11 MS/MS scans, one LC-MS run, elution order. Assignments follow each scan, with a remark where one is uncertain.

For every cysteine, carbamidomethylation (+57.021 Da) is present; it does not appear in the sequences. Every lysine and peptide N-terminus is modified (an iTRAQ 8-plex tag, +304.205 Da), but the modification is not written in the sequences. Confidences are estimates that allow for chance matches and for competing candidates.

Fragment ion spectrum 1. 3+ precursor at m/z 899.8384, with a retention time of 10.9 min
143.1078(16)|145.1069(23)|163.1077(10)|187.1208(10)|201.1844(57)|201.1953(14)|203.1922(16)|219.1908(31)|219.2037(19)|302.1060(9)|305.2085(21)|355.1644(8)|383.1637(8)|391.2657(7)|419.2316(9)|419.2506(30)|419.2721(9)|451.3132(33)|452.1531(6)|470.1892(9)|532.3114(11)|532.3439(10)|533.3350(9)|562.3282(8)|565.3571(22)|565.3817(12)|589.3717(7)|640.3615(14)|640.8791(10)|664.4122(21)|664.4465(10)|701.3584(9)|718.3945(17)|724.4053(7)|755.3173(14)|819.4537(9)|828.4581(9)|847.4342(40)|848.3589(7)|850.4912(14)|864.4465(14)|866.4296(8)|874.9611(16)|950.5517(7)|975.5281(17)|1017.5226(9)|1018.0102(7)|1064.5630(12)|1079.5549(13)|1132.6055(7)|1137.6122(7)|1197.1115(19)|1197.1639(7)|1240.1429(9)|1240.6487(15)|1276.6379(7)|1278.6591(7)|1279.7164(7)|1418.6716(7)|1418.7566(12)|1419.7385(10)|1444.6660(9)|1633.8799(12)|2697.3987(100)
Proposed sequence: NLGEEKPAGEDVADVNK
How sure: firm
Identified fragments: 451.3132 (y1) | 565.3571 (y2) | 664.4122 (y3) | 850.4912 (y5) | 1064.5630 (y7) | 1418.7566 (y11) | 419.2506 (b1) | 532.3439 (b2) | 718.3945 (b4) | 847.4342 (b5) | 1279.7164 (b6) | 640.3615 (b6²⁺) | 724.4053 (b8²⁺) | 1633.8799 (b10) | 874.9611 (b11²⁺) | 1017.5226 (b14²⁺) | 701.3584 (y11-NH3²⁺) | 866.4296 (b11-NH3²⁺) | 391.2657 (a1) | 305.2085 (whole tag)

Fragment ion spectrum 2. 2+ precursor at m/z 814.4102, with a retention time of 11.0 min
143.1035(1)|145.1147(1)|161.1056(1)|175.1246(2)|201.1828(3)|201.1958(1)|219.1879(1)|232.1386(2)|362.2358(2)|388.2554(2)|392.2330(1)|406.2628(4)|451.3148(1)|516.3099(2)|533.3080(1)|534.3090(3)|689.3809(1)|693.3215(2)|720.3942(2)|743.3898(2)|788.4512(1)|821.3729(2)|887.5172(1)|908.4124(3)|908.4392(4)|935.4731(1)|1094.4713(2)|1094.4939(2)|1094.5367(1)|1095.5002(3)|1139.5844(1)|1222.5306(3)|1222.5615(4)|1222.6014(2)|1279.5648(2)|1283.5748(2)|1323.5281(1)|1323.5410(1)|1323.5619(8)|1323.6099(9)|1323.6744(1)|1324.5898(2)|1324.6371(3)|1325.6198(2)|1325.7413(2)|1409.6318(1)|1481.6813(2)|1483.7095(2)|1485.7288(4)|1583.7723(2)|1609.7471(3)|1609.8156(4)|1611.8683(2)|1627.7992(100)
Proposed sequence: TQWSQCSTIGR
How sure: good
Identified fragments: 232.1386 (y2) | 533.3080 (y5) | 693.3215 (y6) | 821.3729 (y7) | 908.4124 (y8) | 1094.4939 (y9) | 1222.5615 (y10) | 406.2628 (b1) | 534.3090 (b2) | 720.3942 (b3) | 935.4731 (b5) | 1095.5002 (b6) | 1283.5748 (b8) | 516.3099 (b2-H2O) | 1627.7992 (prec)

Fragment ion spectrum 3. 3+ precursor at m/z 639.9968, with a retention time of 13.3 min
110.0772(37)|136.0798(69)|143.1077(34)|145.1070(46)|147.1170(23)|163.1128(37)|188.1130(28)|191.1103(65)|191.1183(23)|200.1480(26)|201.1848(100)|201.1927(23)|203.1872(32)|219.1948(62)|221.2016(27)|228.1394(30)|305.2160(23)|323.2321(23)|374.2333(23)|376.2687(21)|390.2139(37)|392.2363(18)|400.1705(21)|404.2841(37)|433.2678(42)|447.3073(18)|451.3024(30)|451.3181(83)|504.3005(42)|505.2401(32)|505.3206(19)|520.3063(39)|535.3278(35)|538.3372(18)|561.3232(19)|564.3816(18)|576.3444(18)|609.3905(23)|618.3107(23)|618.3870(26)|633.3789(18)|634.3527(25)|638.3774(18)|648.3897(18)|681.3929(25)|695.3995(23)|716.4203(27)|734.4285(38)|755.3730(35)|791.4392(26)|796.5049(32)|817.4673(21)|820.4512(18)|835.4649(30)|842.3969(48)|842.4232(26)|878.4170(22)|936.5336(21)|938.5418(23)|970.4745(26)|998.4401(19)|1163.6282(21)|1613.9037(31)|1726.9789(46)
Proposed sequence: SQITTLQSHIDQSR
How sure: firm
Protein match: SMC hinge domain-containing protein (Ahy_A07g031603, A0A445C4G7)
Identified fragments: 390.2139 (y3) | 505.2401 (y4) | 618.3107 (y5) | 755.3730 (y6) | 842.4232 (y7) | 970.4745 (y8) | 520.3063 (b2) | 633.3789 (b3) | 734.4285 (b4) | 716.4203 (b4-H2O) | 817.4673 (b5-H2O) | 305.2160 (whole tag)

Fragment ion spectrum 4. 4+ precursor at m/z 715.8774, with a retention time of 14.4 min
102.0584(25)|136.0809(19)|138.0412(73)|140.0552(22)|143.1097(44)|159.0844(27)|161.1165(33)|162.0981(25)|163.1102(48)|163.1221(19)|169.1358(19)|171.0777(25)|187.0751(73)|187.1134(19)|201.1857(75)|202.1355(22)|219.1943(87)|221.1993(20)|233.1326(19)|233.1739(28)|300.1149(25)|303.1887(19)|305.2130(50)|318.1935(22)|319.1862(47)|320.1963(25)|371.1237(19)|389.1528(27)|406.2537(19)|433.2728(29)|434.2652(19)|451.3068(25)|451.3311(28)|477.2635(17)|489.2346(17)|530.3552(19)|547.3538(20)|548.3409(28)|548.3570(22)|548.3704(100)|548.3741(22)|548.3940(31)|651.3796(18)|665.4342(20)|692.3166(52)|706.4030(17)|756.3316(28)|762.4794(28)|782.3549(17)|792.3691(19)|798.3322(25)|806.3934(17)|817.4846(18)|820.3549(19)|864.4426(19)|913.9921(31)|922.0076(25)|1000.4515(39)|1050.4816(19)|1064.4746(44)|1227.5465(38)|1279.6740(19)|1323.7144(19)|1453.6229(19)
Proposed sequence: REEDDDYVGAGAGASSDVLTPK
How sure: tentative
Identified fragments: 548.3704 (y2) | 1064.4746 (b6) | 1227.5465 (b7) | 692.3166 (b9²⁺) | 1000.4515 (b17²⁺) | 305.2130 (whole tag)

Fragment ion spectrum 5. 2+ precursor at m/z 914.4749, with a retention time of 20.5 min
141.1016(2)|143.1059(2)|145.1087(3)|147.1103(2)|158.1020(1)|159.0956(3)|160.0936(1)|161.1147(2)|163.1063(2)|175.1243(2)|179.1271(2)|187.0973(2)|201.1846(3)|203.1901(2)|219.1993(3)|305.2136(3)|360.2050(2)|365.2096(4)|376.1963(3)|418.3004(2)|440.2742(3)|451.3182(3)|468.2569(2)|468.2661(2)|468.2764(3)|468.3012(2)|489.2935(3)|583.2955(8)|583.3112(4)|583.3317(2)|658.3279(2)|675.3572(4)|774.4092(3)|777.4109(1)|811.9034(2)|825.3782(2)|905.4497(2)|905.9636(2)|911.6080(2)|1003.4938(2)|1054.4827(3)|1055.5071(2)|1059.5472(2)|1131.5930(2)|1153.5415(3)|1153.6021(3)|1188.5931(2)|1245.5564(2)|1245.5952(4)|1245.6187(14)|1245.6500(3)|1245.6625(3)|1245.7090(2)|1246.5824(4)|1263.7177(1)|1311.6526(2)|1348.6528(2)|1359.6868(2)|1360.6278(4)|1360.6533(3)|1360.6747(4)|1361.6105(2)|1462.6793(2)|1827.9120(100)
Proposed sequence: YDGGGATQVWLGSGR
How sure: good
Identified fragments: 376.1963 (y4) | 675.3572 (y6) | 1131.5930 (y11) | 1188.5931 (y12) | 1245.6187 (y13) | 1360.6533 (y14) | 468.2764 (b1) | 583.2955 (b2) | 1153.6021 (b9) | 658.3279 (y6-NH3) | 440.2742 (a1) | 905.4497 (prec-H2O²⁺) | 905.9636 (prec-NH3²⁺) | 305.2136 (whole tag)

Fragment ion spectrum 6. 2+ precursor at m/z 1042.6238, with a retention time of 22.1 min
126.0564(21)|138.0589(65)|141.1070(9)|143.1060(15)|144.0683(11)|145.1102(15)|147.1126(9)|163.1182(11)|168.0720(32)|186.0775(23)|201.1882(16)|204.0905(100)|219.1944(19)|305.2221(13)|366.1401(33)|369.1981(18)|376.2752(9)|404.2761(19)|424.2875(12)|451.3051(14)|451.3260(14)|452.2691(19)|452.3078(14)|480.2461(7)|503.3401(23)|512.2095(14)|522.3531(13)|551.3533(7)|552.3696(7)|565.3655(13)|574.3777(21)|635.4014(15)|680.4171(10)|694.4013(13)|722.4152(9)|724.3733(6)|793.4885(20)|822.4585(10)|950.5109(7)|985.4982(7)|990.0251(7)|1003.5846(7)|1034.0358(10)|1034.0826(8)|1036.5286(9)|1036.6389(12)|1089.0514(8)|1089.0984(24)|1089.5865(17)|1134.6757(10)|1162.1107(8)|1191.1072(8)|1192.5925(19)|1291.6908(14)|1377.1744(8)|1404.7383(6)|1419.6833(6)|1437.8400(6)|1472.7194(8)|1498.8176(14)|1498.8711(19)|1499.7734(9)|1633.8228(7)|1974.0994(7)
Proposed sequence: FLEQQNQVLQTK
How sure: good
Identified fragments: 451.3260 (y1) | 552.3696 (y2) | 680.4171 (y3) | 1134.6757 (y7) | 565.3655 (b2) | 694.4013 (b3) | 822.4585 (b4) | 950.5109 (b5) | 1291.6908 (b8) | 424.2875 (a1) | 1034.0826 (prec-NH3²⁺)

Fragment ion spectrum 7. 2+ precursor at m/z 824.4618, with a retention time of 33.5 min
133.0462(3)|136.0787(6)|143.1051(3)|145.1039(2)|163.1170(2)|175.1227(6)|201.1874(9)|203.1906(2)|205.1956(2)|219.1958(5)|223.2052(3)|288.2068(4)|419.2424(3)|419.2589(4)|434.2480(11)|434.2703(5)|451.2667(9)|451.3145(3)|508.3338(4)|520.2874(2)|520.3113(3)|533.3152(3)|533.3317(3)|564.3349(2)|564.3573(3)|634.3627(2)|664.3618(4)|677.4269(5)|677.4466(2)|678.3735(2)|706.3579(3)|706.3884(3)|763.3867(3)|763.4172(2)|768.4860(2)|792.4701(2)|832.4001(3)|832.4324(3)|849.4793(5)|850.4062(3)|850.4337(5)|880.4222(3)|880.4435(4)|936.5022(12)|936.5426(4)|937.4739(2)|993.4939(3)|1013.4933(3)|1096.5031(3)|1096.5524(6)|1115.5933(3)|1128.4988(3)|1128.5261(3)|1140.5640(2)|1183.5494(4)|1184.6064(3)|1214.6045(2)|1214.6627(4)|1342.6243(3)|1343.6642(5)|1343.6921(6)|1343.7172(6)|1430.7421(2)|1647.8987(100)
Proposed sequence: EVMSELFGK
How sure: good
Identified fragments: 451.3145 (y1) | 508.3338 (y2) | 768.4860 (y4) | 1115.5933 (y7) | 1214.6627 (y8) | 434.2480 (b1) | 533.3317 (b2) | 664.3618 (b3) | 880.4435 (b5) | 1140.5640 (b7)
Likely interfering peptide: NTWGSYDCSCSGDLLYIR (3+), giving 677.4269 (y5) | 849.4793 (y7) | 850.4337 (b5) | 936.5022 (y8) | 1013.4933 (b6)

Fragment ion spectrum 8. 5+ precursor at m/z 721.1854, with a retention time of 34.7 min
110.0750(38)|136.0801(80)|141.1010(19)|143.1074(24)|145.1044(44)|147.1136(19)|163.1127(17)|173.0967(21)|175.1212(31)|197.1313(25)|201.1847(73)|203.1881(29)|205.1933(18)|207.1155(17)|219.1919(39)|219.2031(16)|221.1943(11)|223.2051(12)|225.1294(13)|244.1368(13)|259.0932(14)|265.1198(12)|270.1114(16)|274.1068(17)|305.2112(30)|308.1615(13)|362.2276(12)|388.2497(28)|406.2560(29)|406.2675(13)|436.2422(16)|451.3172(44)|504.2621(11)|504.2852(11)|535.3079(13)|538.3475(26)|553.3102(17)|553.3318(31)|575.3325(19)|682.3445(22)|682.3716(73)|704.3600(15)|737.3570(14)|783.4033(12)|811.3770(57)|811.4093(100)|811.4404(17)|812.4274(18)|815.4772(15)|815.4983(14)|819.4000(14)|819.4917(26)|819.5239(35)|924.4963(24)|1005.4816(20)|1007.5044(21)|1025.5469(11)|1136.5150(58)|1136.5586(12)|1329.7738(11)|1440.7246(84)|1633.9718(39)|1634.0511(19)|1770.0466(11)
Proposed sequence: TFEELTAAYESGEVHPGDLKPALSK
How sure: good
Protein match: tyrosine--tRNA ligase (Ahy_A02g005636, A0A445E7G1)
Identified fragments: 451.3172 (y1) | 538.3475 (y2) | 819.5239 (y5) | 406.2560 (b1) | 553.3318 (b2) | 682.3716 (b3) | 811.4093 (b4) | 924.4963 (b5) | 1025.5469 (b6) | 1440.7246 (b21²⁺) | 535.3079 (b2-H2O) | 305.2112 (whole tag)

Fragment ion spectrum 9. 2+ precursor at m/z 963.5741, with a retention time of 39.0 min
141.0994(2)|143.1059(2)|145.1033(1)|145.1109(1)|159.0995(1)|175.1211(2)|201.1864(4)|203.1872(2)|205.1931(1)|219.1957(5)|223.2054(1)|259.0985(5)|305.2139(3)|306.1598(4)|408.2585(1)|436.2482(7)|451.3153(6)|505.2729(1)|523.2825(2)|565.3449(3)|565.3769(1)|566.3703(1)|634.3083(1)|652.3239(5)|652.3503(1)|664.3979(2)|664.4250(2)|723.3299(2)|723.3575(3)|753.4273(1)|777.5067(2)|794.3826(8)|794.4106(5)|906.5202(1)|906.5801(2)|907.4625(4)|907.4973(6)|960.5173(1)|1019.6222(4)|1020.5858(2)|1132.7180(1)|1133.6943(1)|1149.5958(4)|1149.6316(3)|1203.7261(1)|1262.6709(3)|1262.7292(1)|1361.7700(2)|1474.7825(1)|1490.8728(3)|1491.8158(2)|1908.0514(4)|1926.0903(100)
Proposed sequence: MSEAAILEIVNK
How sure: firm
Identified fragments: 451.3153 (y1) | 664.4250 (y3) | 777.5067 (y4) | 1019.6222 (y6) | 1132.7180 (y7) | 1490.8728 (y11) | 436.2482 (b1) | 523.2825 (b2) | 652.3239 (b3) | 723.3575 (b4) | 794.4106 (b5) | 907.4973 (b6) | 1020.5858 (b7) | 1149.5958 (b8) | 1262.6709 (b9) | 1361.7700 (b10) | 505.2729 (b2-H2O) | 634.3083 (b3-H2O) | 408.2585 (a1)

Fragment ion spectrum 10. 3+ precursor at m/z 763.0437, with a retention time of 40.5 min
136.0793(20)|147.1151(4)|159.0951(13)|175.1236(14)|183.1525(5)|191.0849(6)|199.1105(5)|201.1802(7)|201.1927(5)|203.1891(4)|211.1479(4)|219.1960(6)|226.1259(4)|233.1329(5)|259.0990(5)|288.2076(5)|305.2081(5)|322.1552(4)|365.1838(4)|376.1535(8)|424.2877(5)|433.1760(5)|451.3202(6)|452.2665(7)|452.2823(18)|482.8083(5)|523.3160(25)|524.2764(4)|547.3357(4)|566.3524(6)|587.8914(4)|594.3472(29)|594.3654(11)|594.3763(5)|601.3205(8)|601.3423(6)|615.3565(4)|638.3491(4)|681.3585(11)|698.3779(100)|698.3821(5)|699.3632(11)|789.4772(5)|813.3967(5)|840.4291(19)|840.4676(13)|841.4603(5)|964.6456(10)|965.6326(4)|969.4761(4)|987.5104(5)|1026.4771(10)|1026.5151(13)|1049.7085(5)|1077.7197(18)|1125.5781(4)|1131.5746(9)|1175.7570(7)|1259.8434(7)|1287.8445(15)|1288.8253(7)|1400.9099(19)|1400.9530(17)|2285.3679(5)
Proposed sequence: FAAPYDGVYWDPPLSER
How sure: firm
Identified fragments: 601.3205 (y5) | 698.3821 (y6) | 813.3967 (y7) | 452.2823 (b1) | 523.3160 (b2) | 594.3472 (b3) | 969.4761 (b6) | 1026.5151 (b7) | 1125.5781 (b8) | 681.3585 (y6-NH3) | 424.2877 (a1) | 566.3524 (a3) | 305.2081 (whole tag)

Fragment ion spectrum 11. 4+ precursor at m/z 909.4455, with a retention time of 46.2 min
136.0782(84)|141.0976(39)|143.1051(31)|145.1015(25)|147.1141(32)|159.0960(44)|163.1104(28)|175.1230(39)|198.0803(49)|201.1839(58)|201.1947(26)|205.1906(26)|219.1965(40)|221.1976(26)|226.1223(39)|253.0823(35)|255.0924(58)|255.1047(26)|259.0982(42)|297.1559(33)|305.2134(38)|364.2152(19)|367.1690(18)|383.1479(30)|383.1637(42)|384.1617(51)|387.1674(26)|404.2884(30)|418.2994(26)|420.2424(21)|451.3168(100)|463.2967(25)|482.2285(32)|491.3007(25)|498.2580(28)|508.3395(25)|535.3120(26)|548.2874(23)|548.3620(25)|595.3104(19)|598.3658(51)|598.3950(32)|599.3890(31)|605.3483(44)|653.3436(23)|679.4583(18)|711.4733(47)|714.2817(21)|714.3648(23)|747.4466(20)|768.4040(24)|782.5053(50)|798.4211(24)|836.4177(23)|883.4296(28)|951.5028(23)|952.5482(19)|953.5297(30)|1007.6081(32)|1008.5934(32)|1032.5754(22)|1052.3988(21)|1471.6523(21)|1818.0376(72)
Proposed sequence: WNYDGSSTGQTTGVDSEVYLYPQAIFK
How sure: good
Identified fragments: 451.3168 (y1) | 598.3950 (y2) | 711.4733 (y3) | 782.5053 (y4) | 1007.6081 (y6) | 491.3007 (b1) | 768.4040 (b3) | 883.4296 (b4) | 463.2967 (a1) | 297.1559 (int. PQA) | 136.0782 (imm Y) | 305.2134 (whole tag)

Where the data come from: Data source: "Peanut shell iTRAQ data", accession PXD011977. Species: Arachis hypogaea. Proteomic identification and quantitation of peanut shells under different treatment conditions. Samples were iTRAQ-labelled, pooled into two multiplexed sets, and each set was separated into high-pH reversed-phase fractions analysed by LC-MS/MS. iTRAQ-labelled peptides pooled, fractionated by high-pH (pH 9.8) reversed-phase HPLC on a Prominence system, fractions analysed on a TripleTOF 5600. The peptides result from digestion with trypsin. The experiment used TripleTOF 5600 as its mass spectrometer.